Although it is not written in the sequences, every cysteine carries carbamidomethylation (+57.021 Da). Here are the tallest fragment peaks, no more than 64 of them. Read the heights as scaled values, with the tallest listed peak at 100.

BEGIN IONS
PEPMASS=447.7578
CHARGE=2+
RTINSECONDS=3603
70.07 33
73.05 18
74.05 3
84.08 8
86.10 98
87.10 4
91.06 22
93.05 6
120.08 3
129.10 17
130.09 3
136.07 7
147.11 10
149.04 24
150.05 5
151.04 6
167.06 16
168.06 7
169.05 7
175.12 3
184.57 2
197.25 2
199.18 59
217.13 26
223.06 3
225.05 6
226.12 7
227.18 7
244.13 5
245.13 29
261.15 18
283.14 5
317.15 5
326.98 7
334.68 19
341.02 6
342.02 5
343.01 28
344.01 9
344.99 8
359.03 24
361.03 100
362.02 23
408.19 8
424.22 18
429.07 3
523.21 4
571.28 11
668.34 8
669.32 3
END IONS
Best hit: LIPFYNK
Reliability: 50%
Close rivals: LLPFYNK [50%]
The sequence fits with Ile and with Leu.
Observed mass: 893.501 Da
What each peak is for the leading candidate:
  70.07 P immonium
  84.08 K-NH3 immonium
  86.10 L/I immonium
  87.10 L/I immonium M+1
  120.08 F immonium
  129.10 y1-H2O
  130.09 y1-NH3
  136.07 Y immonium
  147.11 y1
  199.18 a2
  227.18 b2
  244.13 y2-NH3
  261.15 y2
  334.68 y5 2+
  408.19 internal-PFY
  424.22 y3
  571.28 y4
  668.34 y5

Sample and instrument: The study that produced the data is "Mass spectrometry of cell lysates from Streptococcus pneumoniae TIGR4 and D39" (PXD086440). The study's record names Streptococcus pneumoniae TIGR4 and Streptococcus pneumoniae D39. Experimental condition: strain: TIGR4; genotype: wild type; material: cell lysate; extract: size-exclusion fractions 4-5, >10 kDa, SDS-PAGE band. The proteins had been digested by trypsin. MS instrument: Q Exactive HF.